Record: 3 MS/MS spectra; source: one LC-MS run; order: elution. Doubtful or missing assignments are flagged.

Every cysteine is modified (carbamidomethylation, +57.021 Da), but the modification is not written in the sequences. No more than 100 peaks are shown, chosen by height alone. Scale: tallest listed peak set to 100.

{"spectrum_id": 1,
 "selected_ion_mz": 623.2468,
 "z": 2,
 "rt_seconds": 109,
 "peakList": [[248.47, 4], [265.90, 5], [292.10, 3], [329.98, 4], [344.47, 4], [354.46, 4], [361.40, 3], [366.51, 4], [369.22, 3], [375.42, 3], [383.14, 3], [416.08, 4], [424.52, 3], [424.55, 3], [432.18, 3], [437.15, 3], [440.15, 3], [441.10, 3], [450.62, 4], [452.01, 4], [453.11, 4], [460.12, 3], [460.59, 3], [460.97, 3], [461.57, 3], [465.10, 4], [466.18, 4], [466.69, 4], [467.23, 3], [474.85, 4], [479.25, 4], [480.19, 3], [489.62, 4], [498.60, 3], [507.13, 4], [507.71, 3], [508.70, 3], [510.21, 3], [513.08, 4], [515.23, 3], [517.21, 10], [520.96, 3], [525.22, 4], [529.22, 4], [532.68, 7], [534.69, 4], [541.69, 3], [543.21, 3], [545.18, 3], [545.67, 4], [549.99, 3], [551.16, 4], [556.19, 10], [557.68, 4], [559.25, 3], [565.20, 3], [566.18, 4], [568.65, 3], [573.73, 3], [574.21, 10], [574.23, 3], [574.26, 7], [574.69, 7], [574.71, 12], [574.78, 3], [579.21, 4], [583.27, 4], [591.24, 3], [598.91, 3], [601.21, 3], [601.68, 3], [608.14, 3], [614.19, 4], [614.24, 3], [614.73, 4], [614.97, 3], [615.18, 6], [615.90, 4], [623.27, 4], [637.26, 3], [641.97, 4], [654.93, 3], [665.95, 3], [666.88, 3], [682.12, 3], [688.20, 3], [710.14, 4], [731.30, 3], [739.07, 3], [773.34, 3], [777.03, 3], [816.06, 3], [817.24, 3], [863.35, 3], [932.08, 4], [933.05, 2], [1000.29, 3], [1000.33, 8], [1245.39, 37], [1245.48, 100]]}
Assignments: y5 (637.26), y7 (863.35), y7 2+ (432.18), b3 (383.14), b4 (480.19), b8 (1000.33), y9-H3PO4 2+ (510.21), prec-H3PO4 2+ (574.26), prec-H2O 2+ (614.24), prec-NH3 2+ (614.73), prec (1245.48)
Match: KS[Phospho]SPEM[Oxidation]EDAR - uncertain, 60%; KSS[Phospho]PEM[Oxidation]EDAR - outside chance, 30%
Too few site-determining ions to place the modification firmly.

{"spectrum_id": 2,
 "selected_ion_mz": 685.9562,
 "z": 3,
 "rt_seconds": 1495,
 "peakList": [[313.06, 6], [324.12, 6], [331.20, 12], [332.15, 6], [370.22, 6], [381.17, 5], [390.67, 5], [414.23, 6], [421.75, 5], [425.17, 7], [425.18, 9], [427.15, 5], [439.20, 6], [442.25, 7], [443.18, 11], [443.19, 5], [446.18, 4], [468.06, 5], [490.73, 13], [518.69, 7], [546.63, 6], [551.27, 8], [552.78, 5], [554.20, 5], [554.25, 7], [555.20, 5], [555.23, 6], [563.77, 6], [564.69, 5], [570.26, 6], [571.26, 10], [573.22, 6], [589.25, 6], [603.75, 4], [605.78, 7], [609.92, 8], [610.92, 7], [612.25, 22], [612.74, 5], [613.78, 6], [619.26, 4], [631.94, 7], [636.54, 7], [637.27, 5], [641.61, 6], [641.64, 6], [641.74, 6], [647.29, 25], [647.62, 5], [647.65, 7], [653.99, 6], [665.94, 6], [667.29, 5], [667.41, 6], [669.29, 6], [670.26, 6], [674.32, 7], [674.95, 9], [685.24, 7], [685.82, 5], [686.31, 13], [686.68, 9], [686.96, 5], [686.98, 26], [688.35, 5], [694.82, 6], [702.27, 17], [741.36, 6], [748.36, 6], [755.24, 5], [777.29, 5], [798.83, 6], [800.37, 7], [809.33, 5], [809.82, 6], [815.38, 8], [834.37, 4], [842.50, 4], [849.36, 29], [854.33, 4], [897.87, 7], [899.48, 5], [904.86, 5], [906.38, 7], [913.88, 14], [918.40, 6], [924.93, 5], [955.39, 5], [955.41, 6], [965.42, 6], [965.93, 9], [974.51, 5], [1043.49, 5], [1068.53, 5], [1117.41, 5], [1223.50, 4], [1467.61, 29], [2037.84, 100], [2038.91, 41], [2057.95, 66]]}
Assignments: y3 (331.20), y9 2+ (490.73), y10 (1223.50), y10 2+ (612.25), y12 (1467.61), y13 2+ (798.83), y14 2+ (849.36), y15 2+ (913.88), b5 (589.25), b16 2+ (955.39), y4-H3PO4 (414.23), y14-H3PO4 2+ (800.37), y15-H2O 2+ (904.86), b4-NH3 (443.18), b6-H2O (702.27), b7-H2O (815.38), b14-H2O 2+ (854.33), b16-H3PO4 2+ (906.38), int. TET (332.15), int. PRT[Phospho]PS (619.26), y10 2+ isotope (612.74)
Match: QTETEMLY[Phospho]GSAPRT[Phospho]PSK - probable, 85%; QTETEMLY[Phospho]GS[Phospho]APRTPSK - outside chance, 10%; QTETEMLY[Phospho]GSAPRTPS[Phospho]K - outside chance, 5%
Too few site-determining ions to place the modification firmly.
Share of listed intensity explained: 24%

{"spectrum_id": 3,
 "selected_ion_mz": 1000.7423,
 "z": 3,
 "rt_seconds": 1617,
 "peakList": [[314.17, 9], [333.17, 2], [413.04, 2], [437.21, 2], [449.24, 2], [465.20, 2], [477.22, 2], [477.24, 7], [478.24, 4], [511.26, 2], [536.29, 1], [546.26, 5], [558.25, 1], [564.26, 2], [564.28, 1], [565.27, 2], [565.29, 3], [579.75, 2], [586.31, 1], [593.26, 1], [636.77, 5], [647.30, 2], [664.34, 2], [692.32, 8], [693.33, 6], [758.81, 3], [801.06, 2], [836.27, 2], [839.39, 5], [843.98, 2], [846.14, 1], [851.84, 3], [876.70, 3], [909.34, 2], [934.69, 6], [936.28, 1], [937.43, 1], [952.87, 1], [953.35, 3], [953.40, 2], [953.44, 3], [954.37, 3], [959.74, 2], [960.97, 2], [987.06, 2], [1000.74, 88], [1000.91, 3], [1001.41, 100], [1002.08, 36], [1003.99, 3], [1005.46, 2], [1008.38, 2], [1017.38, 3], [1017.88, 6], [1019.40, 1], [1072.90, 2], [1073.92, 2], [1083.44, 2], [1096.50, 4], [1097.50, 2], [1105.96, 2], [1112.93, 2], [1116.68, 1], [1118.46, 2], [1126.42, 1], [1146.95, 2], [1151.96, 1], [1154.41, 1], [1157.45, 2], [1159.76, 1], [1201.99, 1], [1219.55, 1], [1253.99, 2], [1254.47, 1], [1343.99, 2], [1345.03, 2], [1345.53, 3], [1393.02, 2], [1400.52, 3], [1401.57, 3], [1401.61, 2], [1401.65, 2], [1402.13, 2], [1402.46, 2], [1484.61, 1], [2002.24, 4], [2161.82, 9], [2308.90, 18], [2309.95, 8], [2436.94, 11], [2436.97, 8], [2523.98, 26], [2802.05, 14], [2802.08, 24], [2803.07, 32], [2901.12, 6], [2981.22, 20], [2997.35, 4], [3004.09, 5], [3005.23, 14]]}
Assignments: y6 (586.31), y11 2+ (636.77), y12 (1401.57), y13 2+ (758.81), y15 2+ (851.84), y16 2+ (909.34), y17 2+ (952.87), y18 2+ (1017.38), y19 (2161.82), y20 (2308.90), y21 (2436.94), y22 (2523.98), y24 (2802.08), y24 3+ (934.69), y25 (2901.12), b3 (314.17), b4 (477.24), b5 (564.26), b6 (692.32), b7 (839.39), b9 (1096.50), b13 (1484.61), y18-H2O 2+ (1008.38), y19-NH3 2+ (1072.90), y22-NH3 2+ (1253.99), y24-NH3 2+ (1393.02), b5-H2O (546.26), a4 (449.24), prec 3+ (1000.74), int. VDYS (465.20), b4 isotope (478.24), b6 isotope (693.33), y18 2+ isotope (1017.88), b9 isotope (1097.50), y24 isotope (2803.07)
Match: VVDYSQFQESDDADEDY[Phospho]GRDSGPPTK - secure, 99%
Share of listed intensity explained: 50%

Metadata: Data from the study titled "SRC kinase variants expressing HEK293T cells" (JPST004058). The sample was prepared from Homo sapiens. Conditions of this sample: strain: HEK293T; material: cell lysate; extract: TiO2 phosphopeptide enrichment. Protease: trypsin.